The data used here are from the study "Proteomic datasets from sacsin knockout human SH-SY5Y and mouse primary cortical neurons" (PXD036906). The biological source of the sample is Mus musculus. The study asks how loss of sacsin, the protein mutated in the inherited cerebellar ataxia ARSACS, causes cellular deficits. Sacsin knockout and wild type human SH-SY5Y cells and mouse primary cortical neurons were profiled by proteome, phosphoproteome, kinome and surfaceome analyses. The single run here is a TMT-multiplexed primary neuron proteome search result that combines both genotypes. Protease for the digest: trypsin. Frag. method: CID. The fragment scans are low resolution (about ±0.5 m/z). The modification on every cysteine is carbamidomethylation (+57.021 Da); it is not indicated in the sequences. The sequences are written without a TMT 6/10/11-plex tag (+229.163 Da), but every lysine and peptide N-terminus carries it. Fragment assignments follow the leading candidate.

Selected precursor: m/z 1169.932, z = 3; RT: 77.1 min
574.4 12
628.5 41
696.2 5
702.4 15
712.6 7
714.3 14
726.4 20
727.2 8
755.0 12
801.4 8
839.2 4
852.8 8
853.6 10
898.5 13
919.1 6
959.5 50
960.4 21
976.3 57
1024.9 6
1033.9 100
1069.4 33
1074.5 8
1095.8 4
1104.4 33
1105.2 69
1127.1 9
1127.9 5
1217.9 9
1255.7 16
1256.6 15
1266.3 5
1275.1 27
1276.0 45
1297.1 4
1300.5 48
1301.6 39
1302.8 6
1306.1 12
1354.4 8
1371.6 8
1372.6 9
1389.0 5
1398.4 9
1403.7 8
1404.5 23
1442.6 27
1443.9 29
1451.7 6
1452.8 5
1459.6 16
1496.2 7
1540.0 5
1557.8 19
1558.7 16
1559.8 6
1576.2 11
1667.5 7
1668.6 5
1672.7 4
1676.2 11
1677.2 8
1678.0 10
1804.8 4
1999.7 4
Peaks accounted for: 714.3 y6; 801.4 y7 +S; 959.5 y9 +SA; 1074.5 y10 +D; 1300.5 y12 +PE; 1371.6 y13 +A; 1442.6 y14 +A; 1557.8 y15 +D; 1672.7 y16 +D; 1127.1 y22^2; 1306.1 y23^2 +K; 1403.7 y25^2 +PV; 1576.2 y28^2 +SEQ; 574.4 b3 +QSE; 702.4 b4 +Q; 898.5 b6 +PV; 1255.7 b7 +K; 628.5 b7^2; 1451.7 b9 +PV; 726.4 b9^2; 755.0 b10^2 +G; 852.8 b12^2 +PV; 976.3 b14^2 +MD; 1033.9 b15^2 +D; 1069.4 b16^2 +A; 1104.4 b17^2 +A; 1217.9 b19^2 +PE; 1275.1 b20^2 +D; 1354.4 b22^2 +SA; 1496.2 b25^2 +SPV; 1667.5 b28^2 +SQQ; 1266.3 b20-H2O^2; 960.4 y9 isotope; 1256.6 b7 isotope; 1301.6 y12 isotope; 1452.8 b9 isotope; 1558.7 y15 isotope
Best candidate: QSEQPVKPVGPVMDDAAPEDSASPVSQQR
Assignment confidence: secure
Share of listed intensity explained: 70%
Bond coverage: 19 of 28
Residues the ladder does not order: S2-E3, P5-V6, P8-V9, P11-V12, P18-E19, S21-A22, P24-V25, S26-Q28